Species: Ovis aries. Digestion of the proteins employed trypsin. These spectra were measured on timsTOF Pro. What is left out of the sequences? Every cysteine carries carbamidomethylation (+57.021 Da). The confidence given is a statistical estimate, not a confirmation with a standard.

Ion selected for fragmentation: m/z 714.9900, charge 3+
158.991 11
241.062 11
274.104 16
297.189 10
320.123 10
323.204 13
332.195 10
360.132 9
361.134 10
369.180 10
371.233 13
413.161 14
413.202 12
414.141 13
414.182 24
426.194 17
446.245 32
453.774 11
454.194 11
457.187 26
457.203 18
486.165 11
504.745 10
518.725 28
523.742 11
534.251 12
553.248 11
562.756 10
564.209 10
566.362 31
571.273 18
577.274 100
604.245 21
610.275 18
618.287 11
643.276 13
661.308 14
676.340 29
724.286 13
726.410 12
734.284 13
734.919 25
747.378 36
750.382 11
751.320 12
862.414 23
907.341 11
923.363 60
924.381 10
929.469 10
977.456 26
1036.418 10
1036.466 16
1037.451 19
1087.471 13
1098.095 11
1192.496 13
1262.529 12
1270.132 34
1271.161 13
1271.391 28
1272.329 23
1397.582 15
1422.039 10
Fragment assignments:
ion	m/z
y3+	332.195
y4+	446.245
y5+	577.274
y6+	676.340
y7+	747.378
y8+	862.414
b4+	604.245
b5+	751.320
b7+	923.363
b8+	1036.466
b8++	518.725
b9-H2O++	553.248
b10-H2O+	1192.496
internal SAD	274.104
internal FGD	320.123
internal MNN	360.132
internal SSAD	361.134
Rank 1: (carb)-FFEHFGDLSSADAVMNNAK, probability 80% or something else, probability 20%